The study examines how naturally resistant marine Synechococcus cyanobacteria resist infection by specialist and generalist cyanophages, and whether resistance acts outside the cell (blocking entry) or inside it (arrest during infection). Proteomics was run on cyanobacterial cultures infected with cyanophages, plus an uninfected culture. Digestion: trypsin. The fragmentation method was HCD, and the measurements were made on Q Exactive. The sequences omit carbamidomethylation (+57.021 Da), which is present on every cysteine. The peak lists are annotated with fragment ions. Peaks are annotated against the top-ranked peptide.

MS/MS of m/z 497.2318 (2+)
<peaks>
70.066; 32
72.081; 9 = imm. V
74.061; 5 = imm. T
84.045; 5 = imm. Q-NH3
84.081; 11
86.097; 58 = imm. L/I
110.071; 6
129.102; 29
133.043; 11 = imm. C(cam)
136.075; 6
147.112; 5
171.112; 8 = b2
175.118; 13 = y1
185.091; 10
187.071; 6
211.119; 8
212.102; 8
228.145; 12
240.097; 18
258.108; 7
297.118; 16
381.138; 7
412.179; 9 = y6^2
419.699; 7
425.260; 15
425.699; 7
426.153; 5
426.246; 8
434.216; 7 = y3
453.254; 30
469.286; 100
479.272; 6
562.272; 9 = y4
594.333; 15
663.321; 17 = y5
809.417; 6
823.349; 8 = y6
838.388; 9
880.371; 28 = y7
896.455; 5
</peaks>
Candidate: IGCTQCVR
P(correct): 99%
Modifications: only the fixed ones
Chemical formula: C38H68N14O13S2
Monoisotopic mass: 992.4532 Da
Precursor mass error: -4.1 ppm
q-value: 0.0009
Specificity: one end was not made by the enzyme
Order not shown by the fragments: C6-V7